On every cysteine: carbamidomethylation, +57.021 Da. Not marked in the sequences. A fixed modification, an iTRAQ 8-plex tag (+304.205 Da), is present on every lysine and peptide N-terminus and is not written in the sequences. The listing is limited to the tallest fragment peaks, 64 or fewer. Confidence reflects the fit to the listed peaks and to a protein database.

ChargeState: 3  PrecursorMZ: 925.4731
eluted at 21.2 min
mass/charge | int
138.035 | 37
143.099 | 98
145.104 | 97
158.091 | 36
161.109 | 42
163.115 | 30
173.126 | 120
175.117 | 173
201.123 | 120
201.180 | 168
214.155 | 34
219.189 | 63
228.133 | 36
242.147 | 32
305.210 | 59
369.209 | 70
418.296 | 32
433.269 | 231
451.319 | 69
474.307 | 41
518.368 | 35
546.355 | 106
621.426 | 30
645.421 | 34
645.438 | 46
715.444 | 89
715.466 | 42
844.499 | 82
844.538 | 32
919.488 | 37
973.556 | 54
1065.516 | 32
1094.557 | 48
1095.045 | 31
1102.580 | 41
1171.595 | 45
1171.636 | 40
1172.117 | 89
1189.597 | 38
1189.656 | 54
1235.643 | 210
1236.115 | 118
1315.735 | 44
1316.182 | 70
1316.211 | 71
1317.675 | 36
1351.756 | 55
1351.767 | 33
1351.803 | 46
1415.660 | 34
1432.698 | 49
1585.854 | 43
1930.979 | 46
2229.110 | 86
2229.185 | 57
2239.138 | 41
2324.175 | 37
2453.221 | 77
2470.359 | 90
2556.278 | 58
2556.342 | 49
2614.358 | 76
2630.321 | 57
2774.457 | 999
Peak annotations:
m/z 158.091: y1-NH3
m/z 175.117: y1
m/z 305.210: whole tag
m/z 433.269: b1
m/z 474.307: y4
m/z 518.368: a2
m/z 546.355: b2
m/z 645.421: b3
m/z 715.444: y7
m/z 844.499: y8
m/z 919.488: precursor-H2O³⁺
m/z 1065.516: y19²⁺
m/z 1094.557: b17²⁺
m/z 1102.580: y10
m/z 1171.595: y21²⁺
m/z 1189.597: y11
m/z 1415.660: y13-NH3
m/z 1432.698: y13
m/z 1585.854: b11
m/z 1930.979: b14
m/z 2229.110: y20
m/z 2324.175: y21-H2O
m/z 2774.457: precursor
What it could be:
1. QIVQNLRGENESEEEGAIVTVR | 99%
Formula: C109[13C]7H196N35[15N]O42
Matched intensity: 48%
Backbone bonds with an ion: 11 of 21
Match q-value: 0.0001
Residues the ladder does not order: Q4-E9, N10-E11, G16-A17, V19-V21

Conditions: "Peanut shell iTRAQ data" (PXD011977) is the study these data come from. Organism(s): Arachis hypogaea. Conditions of this sample: run type: fraction series; material: shell; extract: high-pH reversed-phase peptide fraction; itraq channels: mixed treatment conditions. Digestion: trypsin. MS used: TripleTOF 5600.